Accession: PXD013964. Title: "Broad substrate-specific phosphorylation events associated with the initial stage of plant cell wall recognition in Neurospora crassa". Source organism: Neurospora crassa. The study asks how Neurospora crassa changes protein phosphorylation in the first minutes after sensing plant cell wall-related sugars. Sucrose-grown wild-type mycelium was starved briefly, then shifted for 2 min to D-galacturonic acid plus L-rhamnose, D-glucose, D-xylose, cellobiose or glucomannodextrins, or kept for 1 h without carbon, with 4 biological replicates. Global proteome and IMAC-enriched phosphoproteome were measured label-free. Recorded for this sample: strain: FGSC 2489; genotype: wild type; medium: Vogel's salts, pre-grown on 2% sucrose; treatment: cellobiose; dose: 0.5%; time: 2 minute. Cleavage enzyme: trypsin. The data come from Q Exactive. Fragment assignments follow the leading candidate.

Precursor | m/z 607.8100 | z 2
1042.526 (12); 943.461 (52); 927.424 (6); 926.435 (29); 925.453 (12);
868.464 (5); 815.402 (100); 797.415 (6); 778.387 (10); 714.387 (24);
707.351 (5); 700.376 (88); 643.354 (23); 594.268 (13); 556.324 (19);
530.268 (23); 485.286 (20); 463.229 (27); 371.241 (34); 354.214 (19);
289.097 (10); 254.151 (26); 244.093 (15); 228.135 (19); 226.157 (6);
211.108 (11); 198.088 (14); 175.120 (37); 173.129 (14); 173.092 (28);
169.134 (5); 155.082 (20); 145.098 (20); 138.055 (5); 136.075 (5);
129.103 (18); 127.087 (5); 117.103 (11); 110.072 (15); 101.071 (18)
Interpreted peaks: 175.12: y1, 371.24: y3, 485.29: y4, 556.32: y5, 643.35: y6, 700.38: y7, 815.40: y8, 943.46: y9, 1042.53: y10, 173.09: b2, 354.21: y3-17, 925.45: y9-18, 926.44: y9-17, 463.23: y9-18^2, 155.08: b2-18, 254.15: b3-18, 145.10: a2, 228.14: internal VQ, 244.09: internal QD, 101.07: Imm-Q
First choice: ATVQDGSANPVR
Certainty: almost certain, 99%
PTMs: none; Chemical formula: C49H83N17O19; Bond coverage: 9 of 11; Source protein: NADH-ubiquinone oxidoreductase 51 kDa subunit, mitochondrial (nuo-51, P24917); Organism: Neurospora crassa; Cleavage: one end was not made by the enzyme; Order not fixed by the main ion series: A1-T2, P10-V11